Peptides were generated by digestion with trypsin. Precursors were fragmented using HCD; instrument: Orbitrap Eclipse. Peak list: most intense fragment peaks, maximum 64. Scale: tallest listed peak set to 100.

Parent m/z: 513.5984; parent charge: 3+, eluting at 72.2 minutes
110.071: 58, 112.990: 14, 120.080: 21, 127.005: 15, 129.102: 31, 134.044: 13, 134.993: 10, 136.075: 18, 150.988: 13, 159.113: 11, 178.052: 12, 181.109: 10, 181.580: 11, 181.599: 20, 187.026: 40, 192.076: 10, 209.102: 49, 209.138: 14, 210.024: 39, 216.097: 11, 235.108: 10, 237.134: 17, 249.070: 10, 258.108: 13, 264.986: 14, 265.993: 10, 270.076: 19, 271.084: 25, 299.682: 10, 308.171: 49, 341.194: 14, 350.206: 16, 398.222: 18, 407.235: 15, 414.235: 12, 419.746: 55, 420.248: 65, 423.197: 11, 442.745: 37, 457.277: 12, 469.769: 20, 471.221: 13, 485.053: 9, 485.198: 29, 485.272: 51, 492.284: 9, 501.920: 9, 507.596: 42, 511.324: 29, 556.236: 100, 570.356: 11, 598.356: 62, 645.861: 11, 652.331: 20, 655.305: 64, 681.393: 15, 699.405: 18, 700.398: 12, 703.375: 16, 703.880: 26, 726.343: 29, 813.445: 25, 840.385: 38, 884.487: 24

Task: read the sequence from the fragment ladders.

The precursor at m/z 513.5984, charge 3+, has a neutral mass of 1537.773 Da.

y fragments, read from the C-terminus, starting with one water and one proton (19.018):
y1 134.044: +115.026 = D
y2 249.070: +115.026 = D
y4 485.198: +236.128 = perhaps H + V (order unknown)
y5 556.236: +71.038 = A
y6 655.305: +99.069 = V
y7 726.343: +71.038 = A
y8 840.385: +114.042 = N
Taking the last y ion from MH+ leaves 698.40 = residues left unassigned

b fragments, read from the N-terminus, starting with one proton (1.007):
b ion 414.235: +413.228 = residues left unassigned
b ion 485.272: +71.037 = A
b ion 598.356: +113.084 = L/I
b ion 699.405: +101.049 = T
b ion 813.445: +114.040 = N
b ion 884.487: +71.042 = A

That gives {413.228}ALTNAVA{236.128}DD; these steps do not settle the rest. L is written for L/I.

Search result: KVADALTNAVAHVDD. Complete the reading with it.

KVAD accounts for the 413.228 gap (calc. 413.227).
HV accounts for the 236.128 gap (calc. 236.127).
Its calculated mass is 1537.774 Da, and the precursor gives 1537.773.

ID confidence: very high
Ion assignments: imm. H at 110.071 | y1 at 134.044 | int(AH-CO) at 181.109 | int(AH) at 209.102 | int(HV-CO) at 209.138 | int(TN) at 216.097 | int(HV) at 237.134 | y2 at 249.070 | int(ADA) at 258.108 | b6++ at 299.682 | int(VAH) at 308.171 | b7++ at 350.206 | b8-H2O++ at 398.222 | b4 at 414.235 | int(AHVD) at 423.197 | b9++ at 442.745 | a5 at 457.277 | y9++ at 471.221 | y4 at 485.198 | b5 at 485.272 | b10++ at 492.284 | precursor-H2O+++ at 507.596 | y5 at 556.236 | b6 at 598.356 | b13++ at 645.861 | y6 at 655.305 | b7-H2O at 681.393 | b7 at 699.405 | b14++ at 703.375 | b14++ M+1 at 703.880 | y7 at 726.343 | b8 at 813.445 | y8 at 840.385 | b9 at 884.487